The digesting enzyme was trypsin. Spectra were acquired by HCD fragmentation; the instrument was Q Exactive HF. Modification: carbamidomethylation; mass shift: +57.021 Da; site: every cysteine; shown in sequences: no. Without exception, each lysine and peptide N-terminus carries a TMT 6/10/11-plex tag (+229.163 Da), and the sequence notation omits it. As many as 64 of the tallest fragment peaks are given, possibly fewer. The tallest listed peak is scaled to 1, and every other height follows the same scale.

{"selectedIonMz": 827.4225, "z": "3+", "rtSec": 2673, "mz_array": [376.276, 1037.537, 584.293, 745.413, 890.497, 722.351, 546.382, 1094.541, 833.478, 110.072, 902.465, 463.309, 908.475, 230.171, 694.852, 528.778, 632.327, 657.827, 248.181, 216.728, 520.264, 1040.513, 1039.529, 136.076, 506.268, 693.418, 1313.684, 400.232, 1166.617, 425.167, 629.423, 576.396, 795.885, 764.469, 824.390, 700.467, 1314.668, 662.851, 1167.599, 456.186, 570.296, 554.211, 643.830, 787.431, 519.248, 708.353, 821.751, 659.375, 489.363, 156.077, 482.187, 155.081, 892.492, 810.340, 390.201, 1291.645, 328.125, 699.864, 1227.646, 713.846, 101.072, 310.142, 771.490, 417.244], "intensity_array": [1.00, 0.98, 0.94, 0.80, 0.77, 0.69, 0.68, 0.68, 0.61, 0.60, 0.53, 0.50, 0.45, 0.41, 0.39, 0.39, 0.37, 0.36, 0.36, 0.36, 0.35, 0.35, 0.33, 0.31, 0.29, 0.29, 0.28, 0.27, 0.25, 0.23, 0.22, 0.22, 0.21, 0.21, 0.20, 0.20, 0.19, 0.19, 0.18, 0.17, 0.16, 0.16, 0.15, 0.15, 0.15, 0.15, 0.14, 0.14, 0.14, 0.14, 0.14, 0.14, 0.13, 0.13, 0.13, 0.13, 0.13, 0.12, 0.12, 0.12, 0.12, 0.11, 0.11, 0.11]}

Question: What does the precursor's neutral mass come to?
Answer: Applying (m/z − 1.00728) × 3 yields 2479.246 Da.

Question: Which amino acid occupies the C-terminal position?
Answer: Lysine [K].

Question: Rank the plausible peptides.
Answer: CVGLQDHQFEFGPCISK
Probability correct: 99%
Could also be: none

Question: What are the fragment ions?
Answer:
  376.276 y1+
  463.309 y2+
  576.396 y3+
  833.478 y5+
  417.244 y5++
  890.497 y6+
  1166.617 y8+
  1313.684 y9+
  390.201 b1+
  659.375 b4+
  787.431 b5+
  902.465 b6+
  1039.529 b7+
  520.264 b7++
  1167.599 b8+
  584.293 b8++
  1314.668 b9+
  657.827 b9++
  722.351 b10++
  795.885 b11++
  824.390 b12++
  1037.537 y16-NH3++
  713.846 b10-NH3++
  821.751 precursor-NH3+++
  155.081 int GP
  101.072 imm(Q)
  110.072 imm(H)
  230.171 cleaved tag